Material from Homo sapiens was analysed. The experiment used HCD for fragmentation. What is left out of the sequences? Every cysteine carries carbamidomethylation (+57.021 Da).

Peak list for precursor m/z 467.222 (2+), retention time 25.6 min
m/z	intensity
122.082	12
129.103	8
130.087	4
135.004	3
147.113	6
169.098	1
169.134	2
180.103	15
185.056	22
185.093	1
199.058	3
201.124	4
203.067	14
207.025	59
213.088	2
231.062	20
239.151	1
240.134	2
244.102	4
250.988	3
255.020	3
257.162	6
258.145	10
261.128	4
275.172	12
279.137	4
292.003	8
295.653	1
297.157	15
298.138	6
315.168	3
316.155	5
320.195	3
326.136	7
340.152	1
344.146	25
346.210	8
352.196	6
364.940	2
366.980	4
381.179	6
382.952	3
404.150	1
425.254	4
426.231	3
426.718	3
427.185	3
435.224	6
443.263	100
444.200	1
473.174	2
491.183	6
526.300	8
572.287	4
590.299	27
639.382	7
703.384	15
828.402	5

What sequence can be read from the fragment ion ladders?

The precursor is at m/z 467.222, its charge is 2+, and its neutral mass is 932.429 Da.

y ions read from the C-terminal end; the starting point is water plus a proton (19.018):
y1 147.113: +128.095 = K
y2 275.172: +128.059 = Q
y3 346.210: +71.038 = A
y4 443.263: +97.053 = P
y5 590.299: +147.036 = M(+15.99)
y6 703.384: +113.085 = L/I
The last y ion falls 230.05 short of MH+, which corresponds to perhaps D + D

Here is the b series, read from the N-terminus and starting from a proton (1.007):
b2 231.062: +230.055 = perhaps D + D
b3 344.146: +113.084 = L/I
b4 491.183: +147.037 = M(+15.99)

Partial sequence: <230.055>LM[+15.9949]PAQK. L is written for L/I.

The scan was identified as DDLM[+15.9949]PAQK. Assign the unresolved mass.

The gap of 230.055 is DD, calculated 230.054.
The whole peptide comes to 932.427 Da, against 932.429 measured.

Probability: 0.99
Fragment annotation:
129.103: y1-H2O
130.087: y1-NH3
147.113: y1
169.098: internal-PA
203.067: a2
231.062: b2
257.162: y2-H2O
258.145: y2-NH3
261.128: internal-LM[+15.9949]
275.172: y2
295.653: y5++
297.157: internal-PAQ
316.155: a3
320.195: y6-CH4SO++
326.136: b3-H2O
344.146: b3
346.210: y3
352.196: y6++
425.254: y4-H2O
427.185: b4-CH4SO
435.224: parent-CH4SO++
443.263: y4
473.174: b4-H2O
491.183: b4
526.300: y5-CH4SO
590.299: y5
639.382: y6-CH4SO
703.384: y6